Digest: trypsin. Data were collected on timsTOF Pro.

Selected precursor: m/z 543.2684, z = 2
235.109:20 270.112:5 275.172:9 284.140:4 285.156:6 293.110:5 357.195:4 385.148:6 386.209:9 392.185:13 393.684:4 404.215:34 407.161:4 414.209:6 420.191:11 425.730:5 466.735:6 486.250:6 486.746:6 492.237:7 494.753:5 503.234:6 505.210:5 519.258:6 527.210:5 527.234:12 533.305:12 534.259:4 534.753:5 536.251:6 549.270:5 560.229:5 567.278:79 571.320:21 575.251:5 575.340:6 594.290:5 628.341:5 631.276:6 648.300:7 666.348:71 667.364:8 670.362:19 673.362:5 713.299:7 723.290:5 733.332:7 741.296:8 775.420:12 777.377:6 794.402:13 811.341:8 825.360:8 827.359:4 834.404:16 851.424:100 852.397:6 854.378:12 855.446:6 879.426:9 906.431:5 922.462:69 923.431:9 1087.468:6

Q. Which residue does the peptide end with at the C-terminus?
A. Lysine, symbol K.

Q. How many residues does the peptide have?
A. The peptide is 10 residues long.

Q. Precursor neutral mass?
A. Multiplying (m/z − 1.00728) by 2 gives a neutral mass of 1084.522 Da.

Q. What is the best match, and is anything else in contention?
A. YAGQVYEAGK
Probability correct: 99%
Not ruled out: nothing close

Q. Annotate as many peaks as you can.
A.
m/z 851.424: y8
m/z 567.278: y5
m/z 666.348: y6
m/z 922.462: y9
m/z 404.215: y4
m/z 235.109: b2
m/z 834.404: y8-NH3
m/z 794.402: y7
m/z 392.185: int(VYE)
m/z 420.191: b4
m/z 386.209: y4-H2O
m/z 275.172: y3
m/z 777.377: y7-NH3
m/z 519.258: b5
m/z 285.156: int(GQV)
m/z 534.753: prec-NH3++
m/z 549.270: y5-H2O
m/z 284.140: y5++
m/z 534.259: prec-H2O++

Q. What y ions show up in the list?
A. y3, y4, y5, y6, y7, y8 and y9.

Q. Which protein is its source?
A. Uncharacterized protein (IZO911_LOCUS27947, A0A814VD50, Adineta steineri), residues 688 to 697 (not unique: other genes encoding it, 3).